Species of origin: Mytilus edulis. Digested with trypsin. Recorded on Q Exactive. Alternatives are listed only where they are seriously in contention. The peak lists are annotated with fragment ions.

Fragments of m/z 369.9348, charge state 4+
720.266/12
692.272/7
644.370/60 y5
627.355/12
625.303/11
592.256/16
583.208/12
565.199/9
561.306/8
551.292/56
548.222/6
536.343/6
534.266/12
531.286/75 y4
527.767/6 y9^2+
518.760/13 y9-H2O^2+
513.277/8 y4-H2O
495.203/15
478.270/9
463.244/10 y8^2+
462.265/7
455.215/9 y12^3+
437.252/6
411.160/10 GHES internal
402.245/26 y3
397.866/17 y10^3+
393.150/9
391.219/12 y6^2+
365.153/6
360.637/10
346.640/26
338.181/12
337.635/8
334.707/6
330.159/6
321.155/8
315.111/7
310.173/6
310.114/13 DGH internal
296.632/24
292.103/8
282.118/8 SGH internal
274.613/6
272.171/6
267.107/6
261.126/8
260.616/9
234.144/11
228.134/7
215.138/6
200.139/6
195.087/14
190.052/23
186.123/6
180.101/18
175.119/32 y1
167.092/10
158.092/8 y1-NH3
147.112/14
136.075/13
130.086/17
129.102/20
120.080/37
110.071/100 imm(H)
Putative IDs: {"LDGHESGHIENIR": "99%"}
Chemical formula: C61H97N21O22; Precursor mass error: -1.1 ppm; Source protein: PH-4 (MEDL_52365, A0A8S3U984); Measured neutral mass: 1475.710 Da